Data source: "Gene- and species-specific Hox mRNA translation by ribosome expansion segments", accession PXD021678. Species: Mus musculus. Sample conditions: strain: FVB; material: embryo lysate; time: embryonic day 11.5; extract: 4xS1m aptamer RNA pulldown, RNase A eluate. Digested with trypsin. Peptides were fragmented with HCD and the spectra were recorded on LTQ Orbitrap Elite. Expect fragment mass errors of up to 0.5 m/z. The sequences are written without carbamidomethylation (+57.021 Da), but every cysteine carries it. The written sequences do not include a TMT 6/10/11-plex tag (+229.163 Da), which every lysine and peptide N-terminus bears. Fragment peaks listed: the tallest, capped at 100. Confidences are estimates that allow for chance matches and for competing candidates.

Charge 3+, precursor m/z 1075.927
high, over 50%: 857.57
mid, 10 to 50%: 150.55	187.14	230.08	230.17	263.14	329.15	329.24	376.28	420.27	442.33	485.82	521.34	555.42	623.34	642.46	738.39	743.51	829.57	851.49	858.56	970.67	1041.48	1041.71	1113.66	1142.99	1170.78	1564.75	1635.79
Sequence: VILSTNIAETSITINDVVYVIDSCK - 99%
PTMs: only the fixed ones
Theoretical neutral mass: 3224.7620 Da
Share of listed intensity explained: 75%
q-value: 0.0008
Taxon: Mus musculus
Assigned peaks: 376.28 y1, 623.34 y3, 738.39 y4, 851.49 y5, 1113.66 y7, 329.24 b1, 442.33 b2, 555.42 b3, 642.46 b4, 743.51 b5, 857.57 b6, 970.67 b7, 485.82 b7²⁺, 1041.71 b8, 521.34 b8²⁺, 1170.78 b9, 1635.79 y12-H2O, 829.57 a6, 858.56 b6+i